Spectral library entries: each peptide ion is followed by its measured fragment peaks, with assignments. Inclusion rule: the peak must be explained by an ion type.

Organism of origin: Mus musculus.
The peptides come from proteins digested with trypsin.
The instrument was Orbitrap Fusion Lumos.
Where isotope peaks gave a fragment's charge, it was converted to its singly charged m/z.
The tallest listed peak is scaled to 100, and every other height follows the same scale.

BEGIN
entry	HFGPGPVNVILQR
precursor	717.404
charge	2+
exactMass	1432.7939
#m/e	Relative intensity	Annotation
175.119	8	y1
257.140	24	a2
285.137	35	b2
324.147	11	b3-H2O
342.158	7	b3
708.899	7	precursor-NH3++
742.462	4	y6
938.579	9	y8
995.598	9	y9
1092.653	39	y10
1149.673	100	y11
1296.741	25	y12
1433.801	43	precursor
END
Certainty: firm